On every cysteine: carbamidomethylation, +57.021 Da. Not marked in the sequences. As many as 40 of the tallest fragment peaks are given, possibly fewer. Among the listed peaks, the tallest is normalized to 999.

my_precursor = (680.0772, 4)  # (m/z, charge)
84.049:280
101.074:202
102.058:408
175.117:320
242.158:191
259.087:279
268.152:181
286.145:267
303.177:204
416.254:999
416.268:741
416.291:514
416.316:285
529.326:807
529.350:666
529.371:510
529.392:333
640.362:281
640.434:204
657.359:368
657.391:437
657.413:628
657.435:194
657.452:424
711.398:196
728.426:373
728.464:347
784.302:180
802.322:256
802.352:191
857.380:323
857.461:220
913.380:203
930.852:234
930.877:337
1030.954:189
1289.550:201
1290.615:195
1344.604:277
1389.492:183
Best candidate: QSQQEAEEEEREEEEEAQIIQR [fairly high, 90%]
PTMs: none
Elemental formula: C108H173N33O49
Precursor error: +27.1 ppm
Share of listed intensity explained: 44%
Observed mass: 2716.280 Da
Residues the ladder does not order: Q1-R11
Labelled peaks: 416.268 [y3+], 529.350 [y4+], 657.413 [y5+], 102.058 [E immonium], 728.426 [y6+], 930.877 [b15++], 857.380 [b14-H2O++], 175.117 [y1+], 640.362 [y5-NH3+], 1344.604 [b11+], 286.145 [y2-NH3+], 857.461 [y7+], 303.177 [y2+], 913.380 [b8-NH3+], 101.074 [a1+], 711.398 [y6-NH3+], 1030.954 [b17++], 784.302 [b7-NH3+]

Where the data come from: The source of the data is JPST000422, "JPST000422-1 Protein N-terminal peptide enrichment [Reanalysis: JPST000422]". Conditions of this sample: run type: fraction series; organism: Homo sapiens; strain: HEK293T; material: cells; extract: TrypN digest, SCX salt gradient fractionation; fraction: SCX fraction 28. Protease: trypsin. Analysis was carried out on Orbitrap Fusion Lumos.